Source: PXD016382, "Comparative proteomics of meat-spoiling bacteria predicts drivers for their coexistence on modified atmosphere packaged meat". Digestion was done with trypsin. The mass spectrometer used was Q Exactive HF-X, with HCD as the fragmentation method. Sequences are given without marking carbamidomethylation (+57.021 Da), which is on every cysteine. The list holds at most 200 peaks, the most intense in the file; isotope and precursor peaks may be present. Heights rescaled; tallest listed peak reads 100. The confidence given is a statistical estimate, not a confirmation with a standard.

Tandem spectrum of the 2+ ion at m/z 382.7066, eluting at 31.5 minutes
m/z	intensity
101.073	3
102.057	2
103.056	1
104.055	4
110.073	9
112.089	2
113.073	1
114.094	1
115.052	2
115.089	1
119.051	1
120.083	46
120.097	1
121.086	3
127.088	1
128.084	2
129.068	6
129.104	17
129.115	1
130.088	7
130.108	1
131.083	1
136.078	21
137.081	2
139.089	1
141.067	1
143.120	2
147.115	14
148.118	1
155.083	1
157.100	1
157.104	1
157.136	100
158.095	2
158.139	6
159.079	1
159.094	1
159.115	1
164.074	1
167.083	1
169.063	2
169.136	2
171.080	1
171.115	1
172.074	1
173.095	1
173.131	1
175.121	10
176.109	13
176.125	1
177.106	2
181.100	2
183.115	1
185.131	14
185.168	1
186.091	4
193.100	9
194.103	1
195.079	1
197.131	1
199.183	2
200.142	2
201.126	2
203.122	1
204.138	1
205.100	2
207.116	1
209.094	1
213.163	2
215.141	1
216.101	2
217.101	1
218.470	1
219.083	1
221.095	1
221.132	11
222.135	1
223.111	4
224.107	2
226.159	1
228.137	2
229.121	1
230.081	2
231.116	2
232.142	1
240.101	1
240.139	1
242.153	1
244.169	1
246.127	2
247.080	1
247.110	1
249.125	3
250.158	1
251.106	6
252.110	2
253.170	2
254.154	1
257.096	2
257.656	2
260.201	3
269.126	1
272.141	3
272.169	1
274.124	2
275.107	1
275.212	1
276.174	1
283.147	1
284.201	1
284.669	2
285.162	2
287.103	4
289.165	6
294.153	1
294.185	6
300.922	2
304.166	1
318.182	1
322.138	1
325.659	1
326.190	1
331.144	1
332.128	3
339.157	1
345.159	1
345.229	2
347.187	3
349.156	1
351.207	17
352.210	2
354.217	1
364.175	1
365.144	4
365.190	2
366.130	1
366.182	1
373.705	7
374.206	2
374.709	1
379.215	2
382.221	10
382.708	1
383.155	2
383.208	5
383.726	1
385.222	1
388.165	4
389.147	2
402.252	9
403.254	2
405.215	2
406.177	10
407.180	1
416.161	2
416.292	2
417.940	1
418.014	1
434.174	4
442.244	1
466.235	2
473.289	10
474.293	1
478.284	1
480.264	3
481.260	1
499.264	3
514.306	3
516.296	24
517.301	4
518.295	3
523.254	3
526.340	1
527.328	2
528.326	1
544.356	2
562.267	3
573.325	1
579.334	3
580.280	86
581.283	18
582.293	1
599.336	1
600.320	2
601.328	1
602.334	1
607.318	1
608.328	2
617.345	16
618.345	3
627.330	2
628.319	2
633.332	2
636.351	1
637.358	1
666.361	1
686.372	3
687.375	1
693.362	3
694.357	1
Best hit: AIGGDGFK, 99%
PTMs: none
What each peak is:
- y1, 147.115
- y2, 294.185
- y3, 351.207
- y4, 466.235
- y5, 523.254
- y6, 580.280
- y7, 693.362
- y7++, 347.187
- b2, 185.131
- b3, 242.153
- y1-H2O, 129.104
- y1-NH3, 130.088
- y2-H2O, 276.174
- y6-H2O, 562.267
- a2, 157.136
- precursor++, 382.708
- internal GG, 115.052
- internal IG-CO, 143.120
- internal IG, 171.115
- internal GF-CO, 177.106
- internal GF, 205.100
- internal IGG, 228.137
- internal GGD, 230.081
- internal GGDG, 287.103
- Imm-F, 120.083
- Imm-F isotope, 121.086
- y1-H2O isotope, 130.108
- y1 isotope, 148.118
- a2 isotope, 158.139
- y3 isotope, 352.210
- y6 isotope, 581.283